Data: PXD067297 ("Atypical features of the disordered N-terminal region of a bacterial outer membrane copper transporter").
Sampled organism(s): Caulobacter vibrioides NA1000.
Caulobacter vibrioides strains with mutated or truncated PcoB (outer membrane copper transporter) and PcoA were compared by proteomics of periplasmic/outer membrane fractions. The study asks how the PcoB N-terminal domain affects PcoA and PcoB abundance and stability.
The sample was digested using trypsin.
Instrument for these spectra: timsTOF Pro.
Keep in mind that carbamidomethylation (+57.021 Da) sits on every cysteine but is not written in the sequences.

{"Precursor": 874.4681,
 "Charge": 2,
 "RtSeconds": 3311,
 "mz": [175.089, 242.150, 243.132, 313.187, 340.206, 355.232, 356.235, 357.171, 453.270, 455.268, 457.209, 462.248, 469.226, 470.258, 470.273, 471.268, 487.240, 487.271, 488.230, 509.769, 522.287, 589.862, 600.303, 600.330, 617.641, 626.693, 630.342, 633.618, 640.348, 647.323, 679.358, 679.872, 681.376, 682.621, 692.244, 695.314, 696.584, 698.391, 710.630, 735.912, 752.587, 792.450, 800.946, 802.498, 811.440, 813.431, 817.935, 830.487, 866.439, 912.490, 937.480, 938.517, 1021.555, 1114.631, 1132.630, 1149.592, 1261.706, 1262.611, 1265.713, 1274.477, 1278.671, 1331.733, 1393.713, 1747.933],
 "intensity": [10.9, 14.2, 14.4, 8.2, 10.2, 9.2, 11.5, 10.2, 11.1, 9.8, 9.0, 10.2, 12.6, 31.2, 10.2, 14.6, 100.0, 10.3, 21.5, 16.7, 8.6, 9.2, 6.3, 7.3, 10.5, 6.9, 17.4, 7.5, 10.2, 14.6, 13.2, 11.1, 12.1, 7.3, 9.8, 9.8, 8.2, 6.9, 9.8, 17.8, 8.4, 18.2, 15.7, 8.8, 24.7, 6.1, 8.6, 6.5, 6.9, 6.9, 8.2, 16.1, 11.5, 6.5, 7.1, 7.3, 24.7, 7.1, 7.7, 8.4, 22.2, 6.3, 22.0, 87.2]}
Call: IQIDPMITHVLPLEE
Estimated confidence: very high, 99%
Monoisotopic mass: 1746.9226 Da
Error: -0.5 ppm
Explained intensity: 49%
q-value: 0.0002
Protein match: S-(hydroxymethyl)glutathione dehydrogenase (CCNA_02601, A0A0H3CCJ0)
Taxon: Caulobacter vibrioides
Precursor neutral mass: 1746.922 Da
Peptide ends: one end was not made by the enzyme
Order taken from the database: P5-I7, H9-V10, L13-E14
Fragment annotation: 487.240 [y(4)+] | 1747.933 [precursor+] | 470.258 [b(4)+] | 811.440 [b(7)+] | 1261.706 [b(11)+] | 1278.671 [y(11)+] | 1393.713 [y(12)+] | 800.946 [b(14)++] | 242.150 [b(2)+] | 679.358 [internal-PMITHV] | 469.226 [y(4)-H2O+] | 681.376 [y(6)-H2O+] | 453.270 [internal-LPLE] | 679.872 [b(12)++] | 355.232 [b(3)+] | 457.209 [internal-IDPM] | 817.935 [y(14)++] | 600.330 [y(5)+] | 912.490 [b(8)+]